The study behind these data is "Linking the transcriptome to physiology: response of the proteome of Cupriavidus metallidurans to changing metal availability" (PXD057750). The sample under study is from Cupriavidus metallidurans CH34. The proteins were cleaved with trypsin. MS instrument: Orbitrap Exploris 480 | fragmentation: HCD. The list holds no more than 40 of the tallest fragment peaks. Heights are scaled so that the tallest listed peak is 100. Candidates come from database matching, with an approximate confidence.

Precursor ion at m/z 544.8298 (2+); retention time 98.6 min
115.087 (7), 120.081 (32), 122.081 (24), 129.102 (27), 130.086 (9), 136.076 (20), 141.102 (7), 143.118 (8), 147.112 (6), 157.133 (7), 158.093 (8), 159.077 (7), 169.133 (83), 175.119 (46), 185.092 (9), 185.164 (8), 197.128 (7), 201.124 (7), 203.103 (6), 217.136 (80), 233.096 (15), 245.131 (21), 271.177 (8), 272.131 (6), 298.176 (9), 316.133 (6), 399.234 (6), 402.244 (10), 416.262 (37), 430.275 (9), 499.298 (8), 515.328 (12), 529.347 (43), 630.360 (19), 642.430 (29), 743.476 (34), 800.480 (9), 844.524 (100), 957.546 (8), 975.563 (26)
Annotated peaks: 175.12 (y(1) +R), 416.26 (y(4) +GAL), 529.35 (y(5) +I), 642.43 (y(6) +L), 743.48 (y(7) +T), 844.52 (y(8) +T), 975.56 (y(9) +M), 245.13 (b(2) +IM), 158.09 (y(1)-17), 271.18 (y(2)-17), 399.23 (y(4)-17), 957.55 (y(9)-18), 217.14 (a(2)), 185.09 (internal-TT-18), 203.10 (internal-TT), 233.10 (internal-MT)
Top hit: IMTTLIGALR
Est. probability: 0.99
Modified residues: none
Elemental formula: C48H89N13O13S
Calculated monoisotopic mass: 1087.6424 Da
Precursor mass error: +2.5 ppm
Share of listed intensity explained: 58%
Cleavages seen: 7 of 9
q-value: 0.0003